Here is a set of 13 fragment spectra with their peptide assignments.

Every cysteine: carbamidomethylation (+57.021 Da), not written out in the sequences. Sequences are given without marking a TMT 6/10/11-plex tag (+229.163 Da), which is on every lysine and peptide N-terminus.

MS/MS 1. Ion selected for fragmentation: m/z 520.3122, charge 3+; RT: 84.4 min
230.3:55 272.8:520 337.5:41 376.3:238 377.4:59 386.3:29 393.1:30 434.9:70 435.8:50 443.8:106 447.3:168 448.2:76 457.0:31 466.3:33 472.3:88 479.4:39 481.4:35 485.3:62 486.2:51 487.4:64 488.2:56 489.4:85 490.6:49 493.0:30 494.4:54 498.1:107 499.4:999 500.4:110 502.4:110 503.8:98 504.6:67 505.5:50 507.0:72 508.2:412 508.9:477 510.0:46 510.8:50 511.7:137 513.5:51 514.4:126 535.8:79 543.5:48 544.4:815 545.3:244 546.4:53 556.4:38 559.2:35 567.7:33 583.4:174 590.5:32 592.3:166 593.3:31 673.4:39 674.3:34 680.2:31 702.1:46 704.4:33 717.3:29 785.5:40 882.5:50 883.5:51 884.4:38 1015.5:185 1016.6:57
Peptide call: LQVSQTEPAK, very high, 98%
Calculated mass: 1557.9132 Da; Protein's organism: Homo sapiens
Fragment matches: y3^2 at 272.8; y1 at 376.3; y1 isotope at 377.4; b6^2 at 443.8; y2 at 447.3; b7-H2O^2 at 499.4; b7^2 at 508.2; prec-H2O^3 at 514.4; y3 at 544.4; y3 isotope at 545.3; b9-H2O^2 at 583.4; b9^2 at 592.3; y4 at 673.4; b5 at 785.5; b7 at 1015.5; b7 isotope at 1016.6

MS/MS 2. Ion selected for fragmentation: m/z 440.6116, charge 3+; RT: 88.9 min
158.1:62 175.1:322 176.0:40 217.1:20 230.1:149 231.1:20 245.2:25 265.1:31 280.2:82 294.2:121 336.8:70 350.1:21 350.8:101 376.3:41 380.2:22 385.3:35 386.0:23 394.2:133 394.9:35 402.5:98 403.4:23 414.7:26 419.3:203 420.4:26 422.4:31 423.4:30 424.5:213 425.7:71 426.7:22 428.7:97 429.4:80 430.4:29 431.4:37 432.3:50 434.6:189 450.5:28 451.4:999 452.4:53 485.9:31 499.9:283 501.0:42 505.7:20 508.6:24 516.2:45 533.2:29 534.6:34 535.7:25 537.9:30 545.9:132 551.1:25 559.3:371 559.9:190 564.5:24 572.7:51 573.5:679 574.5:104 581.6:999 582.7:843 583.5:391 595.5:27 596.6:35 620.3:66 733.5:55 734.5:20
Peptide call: KLSNPFR, very high, 99%
Calculated mass: 1318.8127 Da; Protein's organism: Homo sapiens
Fragment matches: y1 at 175.1; b1^2 at 294.2; b2^2 at 350.8; b3^2 at 394.2; y3 at 419.3; y3 isotope at 420.4; prec-H2O^3 at 434.6; b4^2 at 451.4; b5^2 at 499.9; y4 at 533.2; a1 at 559.3; b6^2 at 573.5; y5 at 620.3; y6 at 733.5; y6 isotope at 734.5

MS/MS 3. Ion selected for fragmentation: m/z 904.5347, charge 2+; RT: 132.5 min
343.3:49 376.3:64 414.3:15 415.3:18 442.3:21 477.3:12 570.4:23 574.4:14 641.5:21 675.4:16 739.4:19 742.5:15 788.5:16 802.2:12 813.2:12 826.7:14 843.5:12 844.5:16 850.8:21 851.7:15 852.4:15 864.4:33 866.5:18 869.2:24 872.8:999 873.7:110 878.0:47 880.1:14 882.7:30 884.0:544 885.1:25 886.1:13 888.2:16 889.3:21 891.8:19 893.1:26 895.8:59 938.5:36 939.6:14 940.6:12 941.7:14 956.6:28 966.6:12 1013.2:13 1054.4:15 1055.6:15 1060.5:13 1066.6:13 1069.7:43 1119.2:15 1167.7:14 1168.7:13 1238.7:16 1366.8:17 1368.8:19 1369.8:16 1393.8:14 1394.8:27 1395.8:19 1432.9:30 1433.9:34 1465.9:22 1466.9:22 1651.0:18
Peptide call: IVQATTLLTM[+15.9949]DK, high, 90%
Calculated mass: 1807.0531 Da; Protein's organism: Homo sapiens
Fragment matches: b1 at 343.3; y1 at 376.3; b2 at 442.3; b3 at 570.4; b4 at 641.5; y4 at 739.4; b6 at 843.5; y5 at 852.4; b7-H2O at 938.5; b7 at 956.6; b8 at 1069.7; b11 at 1432.9; y11 at 1465.9; y11 isotope at 1466.9

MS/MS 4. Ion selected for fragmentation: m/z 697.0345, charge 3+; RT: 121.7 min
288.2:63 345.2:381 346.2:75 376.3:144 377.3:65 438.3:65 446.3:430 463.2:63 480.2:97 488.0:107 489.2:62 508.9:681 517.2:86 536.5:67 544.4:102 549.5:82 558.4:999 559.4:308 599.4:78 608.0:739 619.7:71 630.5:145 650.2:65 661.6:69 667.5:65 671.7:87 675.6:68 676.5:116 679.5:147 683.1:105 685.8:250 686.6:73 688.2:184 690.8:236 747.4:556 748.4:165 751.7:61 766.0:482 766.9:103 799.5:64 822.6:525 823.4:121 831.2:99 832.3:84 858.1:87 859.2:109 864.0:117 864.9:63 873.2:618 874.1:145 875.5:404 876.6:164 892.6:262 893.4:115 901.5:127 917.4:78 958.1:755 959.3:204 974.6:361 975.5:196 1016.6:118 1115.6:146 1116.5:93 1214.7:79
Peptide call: TADADQQGVVQGMITGIR, very high, 99%
Calculated mass: 2088.0836 Da; Protein's organism: Homo sapiens
Fragment matches: y2 at 288.2; y3 at 345.2; y8^2 at 438.3; y4 at 446.3; y9^2 at 488.0; b8^2 at 508.9; b3 at 517.2; b9-H2O^2 at 549.5; b9^2 at 558.4; y5 at 559.4; b10^2 at 608.0; b11^2 at 671.7; y7 at 747.4; y7 isotope at 748.4; y14^2 at 751.7; b13^2 at 766.0; b14^2 at 822.6; b15-H2O^2 at 864.0; b15^2 at 873.2; y8 at 875.5; y8 isotope at 876.6; b16-H2O^2 at 892.6; b16^2 at 901.5; b17^2 at 958.1; y9 at 974.6; y9 isotope at 975.5; b8 at 1016.6; b9 at 1115.6; b9 isotope at 1116.5; b10 at 1214.7

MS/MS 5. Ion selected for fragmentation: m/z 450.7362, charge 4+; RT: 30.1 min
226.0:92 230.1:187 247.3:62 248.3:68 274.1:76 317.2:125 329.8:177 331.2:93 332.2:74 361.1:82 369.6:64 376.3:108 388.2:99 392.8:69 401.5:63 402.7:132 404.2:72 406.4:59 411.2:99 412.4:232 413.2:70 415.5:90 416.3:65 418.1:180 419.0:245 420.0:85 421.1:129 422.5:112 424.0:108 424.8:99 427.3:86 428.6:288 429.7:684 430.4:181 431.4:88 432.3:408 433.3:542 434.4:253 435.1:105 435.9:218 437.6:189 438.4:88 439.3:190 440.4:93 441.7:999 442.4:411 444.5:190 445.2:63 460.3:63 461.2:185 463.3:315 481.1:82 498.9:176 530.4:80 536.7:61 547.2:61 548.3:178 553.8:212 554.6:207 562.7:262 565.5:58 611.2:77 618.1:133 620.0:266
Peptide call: SSGSQQCHHVSK, very high, 99%
Calculated mass: 1798.9150 Da; Protein's organism: Homo sapiens
Fragment matches: b1 at 317.2; y1 or a2 at 376.3; b6^2 at 402.7; b2 at 404.2; a3 at 433.3; b3 at 461.2; y2 at 463.3; y6^2 at 498.9; b4 at 548.3; b9^2 at 620.0

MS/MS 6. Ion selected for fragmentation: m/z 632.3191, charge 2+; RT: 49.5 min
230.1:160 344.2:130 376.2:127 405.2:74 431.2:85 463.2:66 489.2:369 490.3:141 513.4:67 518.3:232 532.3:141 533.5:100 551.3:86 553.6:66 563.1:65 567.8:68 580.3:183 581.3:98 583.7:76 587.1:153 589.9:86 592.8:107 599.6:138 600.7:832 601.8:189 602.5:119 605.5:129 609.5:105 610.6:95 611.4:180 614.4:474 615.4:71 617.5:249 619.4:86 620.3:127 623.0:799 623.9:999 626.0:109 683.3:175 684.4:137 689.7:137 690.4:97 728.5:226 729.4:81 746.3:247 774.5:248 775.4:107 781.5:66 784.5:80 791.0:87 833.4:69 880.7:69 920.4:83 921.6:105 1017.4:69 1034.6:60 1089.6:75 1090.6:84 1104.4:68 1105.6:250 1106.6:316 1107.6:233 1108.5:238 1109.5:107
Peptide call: NSSPINCSR, very high, 98%
Calculated mass: 1262.6240 Da; Protein's organism: Homo sapiens
Fragment matches: b1 at 344.2; y3-NH3 at 405.2; b2 at 431.2; b3 at 518.3; prec-H2O^2 at 623.0; b5 at 728.5; b5 isotope at 729.4; y6 at 746.3; y7 at 833.4; y8 at 920.4; b8 at 1089.6

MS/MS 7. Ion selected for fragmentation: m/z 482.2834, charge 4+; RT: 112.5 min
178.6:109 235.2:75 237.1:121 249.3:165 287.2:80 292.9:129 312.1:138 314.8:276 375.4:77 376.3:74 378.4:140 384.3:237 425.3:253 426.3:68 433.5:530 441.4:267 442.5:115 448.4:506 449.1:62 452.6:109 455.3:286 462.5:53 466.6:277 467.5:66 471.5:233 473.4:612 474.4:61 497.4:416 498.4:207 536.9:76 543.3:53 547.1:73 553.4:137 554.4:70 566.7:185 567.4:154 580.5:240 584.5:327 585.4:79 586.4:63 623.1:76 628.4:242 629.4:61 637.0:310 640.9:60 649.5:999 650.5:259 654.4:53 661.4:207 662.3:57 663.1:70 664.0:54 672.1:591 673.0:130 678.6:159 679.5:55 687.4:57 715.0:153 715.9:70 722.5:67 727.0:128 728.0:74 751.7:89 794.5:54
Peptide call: GPVTPLHLDLTQLHR, very high, 99%
Calculated mass: 1925.1050 Da; Protein's organism: Homo sapiens
Fragment matches: b1 at 287.2; y2 at 312.1; b2 at 384.3; y3 at 425.3; y3 isotope at 426.3; y11^3 at 448.4; a3 at 455.3; b7^2 at 466.6; y4 at 553.4; b9^2 at 580.5; b4 at 584.5; b4 isotope at 585.4; b10^2 at 637.0; y5 at 654.4; y11^2 at 672.1; b11-H2O^2 at 678.6; b11^2 at 687.4; y12^2 at 722.5; b12^2 at 751.7; b6 at 794.5

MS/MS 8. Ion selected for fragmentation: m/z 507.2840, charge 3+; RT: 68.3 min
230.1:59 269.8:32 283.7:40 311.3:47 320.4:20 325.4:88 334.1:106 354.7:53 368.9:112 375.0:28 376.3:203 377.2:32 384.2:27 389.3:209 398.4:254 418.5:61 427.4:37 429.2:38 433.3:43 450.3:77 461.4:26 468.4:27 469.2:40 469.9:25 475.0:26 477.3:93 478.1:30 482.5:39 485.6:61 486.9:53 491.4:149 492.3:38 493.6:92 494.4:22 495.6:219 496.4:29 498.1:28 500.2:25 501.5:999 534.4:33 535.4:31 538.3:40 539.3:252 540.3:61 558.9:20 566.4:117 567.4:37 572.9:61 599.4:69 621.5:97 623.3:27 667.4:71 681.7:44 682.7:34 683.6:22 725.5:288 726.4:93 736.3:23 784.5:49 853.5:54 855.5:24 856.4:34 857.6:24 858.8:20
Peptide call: AQHTQWYK, very high, 98%
Calculated mass: 1518.8349 Da; Protein's organism: Homo sapiens
Fragment matches: b4-H2O^2 at 325.4; b4^2 at 334.1; y1 at 376.3; y1 isotope at 377.2; b5-H2O^2 at 389.3; b5^2 at 398.4; y4^2 at 427.4; b2 at 429.2; b6^2 at 491.4; prec-H2O^3 at 501.5; y2 at 539.3; y2 isotope at 540.3; b3 at 566.4; b3 isotope at 567.4; b4 at 667.4; y3 at 725.5; y3 isotope at 726.4; y4 at 853.5

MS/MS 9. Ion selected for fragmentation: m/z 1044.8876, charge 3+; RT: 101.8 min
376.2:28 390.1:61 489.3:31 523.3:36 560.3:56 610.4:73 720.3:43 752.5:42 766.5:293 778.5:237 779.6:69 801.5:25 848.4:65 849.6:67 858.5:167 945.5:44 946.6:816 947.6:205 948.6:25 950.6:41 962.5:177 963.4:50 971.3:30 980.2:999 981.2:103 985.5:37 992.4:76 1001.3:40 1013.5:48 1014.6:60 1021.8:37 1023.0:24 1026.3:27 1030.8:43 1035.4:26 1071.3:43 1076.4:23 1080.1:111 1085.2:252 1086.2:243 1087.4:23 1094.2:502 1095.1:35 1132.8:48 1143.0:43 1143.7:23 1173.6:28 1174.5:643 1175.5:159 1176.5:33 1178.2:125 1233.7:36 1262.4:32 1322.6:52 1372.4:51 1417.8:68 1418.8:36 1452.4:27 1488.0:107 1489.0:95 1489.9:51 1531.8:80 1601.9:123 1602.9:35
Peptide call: CVACQNPDKPSPSTSVPAPASFK, very high, 99%
Calculated mass: 3131.6352 Da; Protein's organism: Homo sapiens
Fragment matches: y1 at 376.2; b1 at 390.1; b2 at 489.3; y2 at 523.3; b3 at 560.3; y3 at 610.4; b4 at 720.3; b9^2 at 766.5; y5 at 778.5; y5 isotope at 779.6; y14^2 at 801.5; b5 at 848.4; b11^2 or y20^3 at 858.5; y7 at 946.6; y7 isotope at 947.6; b13^2 at 950.6; b6 at 962.5; b6 isotope at 963.4; y15^2 at 980.2; b16-H2O^2 at 1085.2; b16^2 at 1094.2; y9 at 1132.8; b8 at 1174.5; b8 isotope at 1175.5; b18^2 at 1178.2; y10 at 1233.7; b20^2 at 1262.4; y22^2 at 1372.4; y12 at 1417.8; y12 isotope at 1418.8; b9 at 1531.8; y14 at 1601.9; y14 isotope at 1602.9

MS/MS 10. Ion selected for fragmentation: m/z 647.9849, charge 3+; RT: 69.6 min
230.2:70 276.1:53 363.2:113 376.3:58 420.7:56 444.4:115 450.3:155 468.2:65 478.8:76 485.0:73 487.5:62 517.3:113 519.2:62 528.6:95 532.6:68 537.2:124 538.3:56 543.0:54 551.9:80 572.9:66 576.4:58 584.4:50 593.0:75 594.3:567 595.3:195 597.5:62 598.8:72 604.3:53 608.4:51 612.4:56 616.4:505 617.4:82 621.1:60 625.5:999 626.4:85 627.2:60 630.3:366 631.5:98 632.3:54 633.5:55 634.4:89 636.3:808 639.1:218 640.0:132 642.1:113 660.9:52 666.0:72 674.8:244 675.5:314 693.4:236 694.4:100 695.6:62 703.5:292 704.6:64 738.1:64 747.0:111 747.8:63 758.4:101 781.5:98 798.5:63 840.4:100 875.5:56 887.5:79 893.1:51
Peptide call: IEGTQESQM[+15.9949]VGSSSTR, very high, 99%
Calculated mass: 1940.9312 Da; Protein's organism: Homo sapiens
Fragment matches: y2 at 276.1; y3 at 363.2; y8^2 at 420.7; b6^2 or a2 at 444.4; y4 at 450.3; y10^2 at 528.6; y5 at 537.2; y5 isotope at 538.3; b8^2 at 551.9; y6 at 594.3; y6 isotope at 595.3; b4-H2O at 612.4; b9-H2O^2 at 616.4; b9^2 at 625.5; b4 at 630.3; prec-H2O^3 at 642.1; b10^2 at 674.8; y7 at 693.4; y7 isotope at 694.4; b11^2 at 703.5; b12^2 at 747.0; b5 at 758.4; b13-H2O^2 at 781.5; y8 at 840.4; b6 at 887.5

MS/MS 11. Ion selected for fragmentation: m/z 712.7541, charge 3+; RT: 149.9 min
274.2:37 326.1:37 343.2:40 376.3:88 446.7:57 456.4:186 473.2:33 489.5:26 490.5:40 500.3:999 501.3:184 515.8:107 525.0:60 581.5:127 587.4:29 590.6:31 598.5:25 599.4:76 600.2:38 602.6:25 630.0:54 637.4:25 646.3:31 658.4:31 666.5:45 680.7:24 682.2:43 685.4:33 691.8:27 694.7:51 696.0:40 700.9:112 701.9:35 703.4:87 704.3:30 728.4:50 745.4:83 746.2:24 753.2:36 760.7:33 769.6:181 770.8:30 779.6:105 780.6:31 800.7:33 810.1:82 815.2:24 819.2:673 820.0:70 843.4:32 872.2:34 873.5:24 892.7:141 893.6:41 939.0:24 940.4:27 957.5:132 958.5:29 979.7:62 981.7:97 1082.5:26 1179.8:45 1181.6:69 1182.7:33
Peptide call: LIPLLLSSLNDEVPEVR, very high, 99%
Calculated mass: 2135.2405 Da; Protein's organism: Homo sapiens
Fragment matches: y2 at 274.2; b1 at 343.2; b2 at 456.4; y4 at 500.3; y4 isotope at 501.3; b9-H2O^2 or y5-H2O at 581.5; b9^2 at 590.6; y5 at 599.4; y5 isotope at 600.2; b4 at 666.5; y6 at 728.4; b12^2 at 769.6; b5 at 779.6; b5 isotope at 780.6; b13-H2O^2 at 810.1; b13^2 at 819.2; y7 at 843.4; b6 at 892.7; b6 isotope at 893.6; y8 at 957.5; y8 isotope at 958.5; b7 at 979.7; b16^2 at 981.7; b9 at 1179.8

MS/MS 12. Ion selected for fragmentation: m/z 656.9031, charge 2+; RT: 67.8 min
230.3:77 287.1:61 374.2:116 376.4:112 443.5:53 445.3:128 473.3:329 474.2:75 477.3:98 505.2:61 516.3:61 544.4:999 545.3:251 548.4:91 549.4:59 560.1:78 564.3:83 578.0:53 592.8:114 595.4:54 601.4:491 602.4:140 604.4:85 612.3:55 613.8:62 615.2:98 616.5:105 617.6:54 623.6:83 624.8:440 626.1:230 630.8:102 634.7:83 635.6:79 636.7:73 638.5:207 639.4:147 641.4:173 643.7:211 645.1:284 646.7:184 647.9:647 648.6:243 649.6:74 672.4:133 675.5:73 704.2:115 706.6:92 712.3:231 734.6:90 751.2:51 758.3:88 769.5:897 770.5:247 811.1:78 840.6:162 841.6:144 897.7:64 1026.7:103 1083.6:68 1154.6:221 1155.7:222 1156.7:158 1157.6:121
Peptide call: GSVAPAPGAK, very high, 99%
Calculated mass: 1311.7916 Da; Protein's organism: Homo sapiens
Fragment matches: b1 at 287.1; b2 at 374.2; y1 at 376.4; a3 at 445.3; b3 at 473.3; b3 isotope at 474.2; a4 at 516.3; b4 at 544.4; b4 isotope at 545.3; y4 at 601.4; y4 isotope at 602.4; b5 at 641.4; prec-H2O^2 at 647.9; y5 at 672.4; b6 at 712.3; y6 at 769.5; y6 isotope at 770.5; y7 at 840.6; y9 at 1026.7

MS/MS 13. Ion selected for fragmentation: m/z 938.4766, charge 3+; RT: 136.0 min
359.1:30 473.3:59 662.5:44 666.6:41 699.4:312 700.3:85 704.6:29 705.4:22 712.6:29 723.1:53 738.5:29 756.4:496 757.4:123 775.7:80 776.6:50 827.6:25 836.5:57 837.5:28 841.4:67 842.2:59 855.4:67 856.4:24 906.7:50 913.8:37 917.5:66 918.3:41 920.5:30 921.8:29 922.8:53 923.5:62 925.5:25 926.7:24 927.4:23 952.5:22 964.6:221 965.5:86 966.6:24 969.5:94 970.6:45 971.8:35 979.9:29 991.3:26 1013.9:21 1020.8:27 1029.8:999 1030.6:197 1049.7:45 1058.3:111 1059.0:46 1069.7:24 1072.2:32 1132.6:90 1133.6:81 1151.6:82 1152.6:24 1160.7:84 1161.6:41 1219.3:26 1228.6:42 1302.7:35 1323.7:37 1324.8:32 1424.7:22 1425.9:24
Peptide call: LYQAMQPVYTSGIYNVGPENPSR, very high, 99%
Calculated mass: 2812.4057 Da; Protein's organism: Homo sapiens
Fragment matches: y4 at 473.3; y6 at 699.4; y6 isotope at 700.3; y7 at 756.4; y7 isotope at 757.4; y15^2 at 827.6; b5 at 836.5; y8 at 855.4; y8 isotope at 856.4; y17^2 at 925.5; y9-NH3 at 952.5; b6 at 964.6; b6 isotope at 965.5; y9 at 969.5; y9 isotope at 970.6; b16^2 at 1029.8; b17^2 at 1058.3; y10 at 1132.6; y10 isotope at 1133.6; b8 at 1160.7; b8 isotope at 1161.6; y12 at 1302.7; b9 at 1323.7; b9 isotope at 1324.8; b10 at 1424.7; b10 isotope at 1425.9

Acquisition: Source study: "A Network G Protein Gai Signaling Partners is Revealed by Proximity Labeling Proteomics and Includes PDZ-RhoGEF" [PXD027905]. The biological source of the sample is Homo sapiens. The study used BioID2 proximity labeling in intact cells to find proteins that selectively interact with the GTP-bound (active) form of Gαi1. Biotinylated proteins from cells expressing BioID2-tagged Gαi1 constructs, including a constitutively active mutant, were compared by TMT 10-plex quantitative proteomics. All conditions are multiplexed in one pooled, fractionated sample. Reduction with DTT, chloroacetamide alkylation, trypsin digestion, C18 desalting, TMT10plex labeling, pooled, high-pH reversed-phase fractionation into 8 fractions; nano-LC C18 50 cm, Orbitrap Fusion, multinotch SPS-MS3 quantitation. Proteins were proteolysed with trypsin. Mass spectrometer: Orbitrap Fusion. Fragmentation method: CID. Fragment m/z values are accurate only to about 0.5.